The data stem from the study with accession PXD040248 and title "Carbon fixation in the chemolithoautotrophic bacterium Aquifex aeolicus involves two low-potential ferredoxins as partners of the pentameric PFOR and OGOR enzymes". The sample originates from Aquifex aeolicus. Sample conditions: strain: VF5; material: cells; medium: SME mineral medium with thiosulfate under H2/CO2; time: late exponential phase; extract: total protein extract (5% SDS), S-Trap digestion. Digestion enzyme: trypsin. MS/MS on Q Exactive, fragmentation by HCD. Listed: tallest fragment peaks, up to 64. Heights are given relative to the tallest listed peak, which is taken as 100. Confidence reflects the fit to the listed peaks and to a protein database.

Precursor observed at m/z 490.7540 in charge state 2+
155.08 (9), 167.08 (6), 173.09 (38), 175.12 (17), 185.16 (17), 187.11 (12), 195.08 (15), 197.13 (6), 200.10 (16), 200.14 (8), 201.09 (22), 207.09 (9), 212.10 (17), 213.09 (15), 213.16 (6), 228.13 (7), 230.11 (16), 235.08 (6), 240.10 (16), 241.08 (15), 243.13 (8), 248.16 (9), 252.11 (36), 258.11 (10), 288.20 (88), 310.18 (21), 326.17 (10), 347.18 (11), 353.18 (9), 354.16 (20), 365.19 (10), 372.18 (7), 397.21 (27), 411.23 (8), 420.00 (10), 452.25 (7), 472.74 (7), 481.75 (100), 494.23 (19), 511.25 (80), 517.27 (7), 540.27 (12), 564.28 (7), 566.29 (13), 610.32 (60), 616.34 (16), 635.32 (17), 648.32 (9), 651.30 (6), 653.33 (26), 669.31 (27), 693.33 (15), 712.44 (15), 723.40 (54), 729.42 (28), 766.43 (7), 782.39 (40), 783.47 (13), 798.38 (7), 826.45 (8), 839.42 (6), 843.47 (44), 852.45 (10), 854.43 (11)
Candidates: {"QELVNSYK": "99%"}
Molecular formula: C43H69N11O15
Theoretical neutral mass: 979.4975 Da
Mass error: -4.1 ppm
Matched intensity: 41%
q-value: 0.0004
Protein match: Large ribosomal subunit protein uL10 (rplJ, O67760)
Taxon: Aquifex aeolicus
Precursor neutral mass: 979.493 Da
Fragment ions: 310.18 is y2 | 397.21 is y3 | 511.25 is y4 | 610.32 is y5 | 723.40 is y6 | 852.45 is y7 | 258.11 is b2 | 494.23 is y4-NH3 | 240.10 is b2-H2O | 241.08 is b2-NH3 | 353.18 is b3-H2O | 354.16 is b3-NH3 | 452.25 is b4-H2O | 566.29 is b5-H2O | 230.11 is a2 | 481.75 is p-H2O++ | 185.16 is internal LV-CO | 213.16 is internal LV | 243.13 is internal EL
Probably co-isolated: AEIEEYTK/2 at m/z 491.74, with 201.09 is b2 | 248.16 is y2 | 411.23 is y3 | 540.27 is y4 | 669.31 is y5 | 782.39 is y6